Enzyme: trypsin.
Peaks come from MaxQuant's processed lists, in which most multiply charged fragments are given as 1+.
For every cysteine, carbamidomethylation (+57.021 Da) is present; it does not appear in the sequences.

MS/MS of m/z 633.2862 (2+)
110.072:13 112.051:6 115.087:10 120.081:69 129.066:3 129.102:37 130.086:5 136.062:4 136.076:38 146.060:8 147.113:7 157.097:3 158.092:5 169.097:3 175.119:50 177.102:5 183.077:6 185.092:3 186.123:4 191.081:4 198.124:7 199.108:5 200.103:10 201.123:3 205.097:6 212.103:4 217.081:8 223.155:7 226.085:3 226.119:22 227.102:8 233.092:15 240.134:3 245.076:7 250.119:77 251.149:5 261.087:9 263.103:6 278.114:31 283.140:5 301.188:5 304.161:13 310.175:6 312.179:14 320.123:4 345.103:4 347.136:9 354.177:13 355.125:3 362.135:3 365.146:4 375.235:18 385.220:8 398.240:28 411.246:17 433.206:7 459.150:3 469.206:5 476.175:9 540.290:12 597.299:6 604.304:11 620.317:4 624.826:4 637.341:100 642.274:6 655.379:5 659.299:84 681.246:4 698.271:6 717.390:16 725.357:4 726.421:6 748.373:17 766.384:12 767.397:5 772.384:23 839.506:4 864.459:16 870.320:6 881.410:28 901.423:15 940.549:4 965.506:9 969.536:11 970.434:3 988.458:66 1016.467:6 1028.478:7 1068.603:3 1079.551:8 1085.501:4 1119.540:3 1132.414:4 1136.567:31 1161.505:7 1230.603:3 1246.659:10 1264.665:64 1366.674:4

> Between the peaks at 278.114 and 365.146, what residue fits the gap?
It works out to 87.032, which fits serine (S) (residue mass 87.032).

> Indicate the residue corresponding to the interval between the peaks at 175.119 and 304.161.
The distance between the peaks is 129.042, which fits the residue mass of glutamate (E), 129.043.

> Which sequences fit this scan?
NYSEIPEEER - 99%

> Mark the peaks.
imm(Y): 136.076
y(1)-NH3: 158.092
y(1): 175.119
a(2): 250.119
b(2)-NH3: 261.087
b(2): 278.114
y(2): 304.161
b(3)-H2O: 347.136
b(3): 365.146
y(3): 433.206
b(4)-H2O: 476.175
y(5)-NH3: 642.274
y(5): 659.299
y(6): 772.384
y(7): 901.423
y(8): 988.458

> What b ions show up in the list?
b2 and b3.

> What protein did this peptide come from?
Nucleolar GTP-binding protein 1 (LOC118279740, A0A9R0E2Y3, Spodoptera frugiperda), residues 432 to 441 (not unique: other genes encoding it, 1).

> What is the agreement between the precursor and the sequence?
The error is +0.5 ppm relative to the theoretical m/z of 633.2859.

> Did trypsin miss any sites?
None present.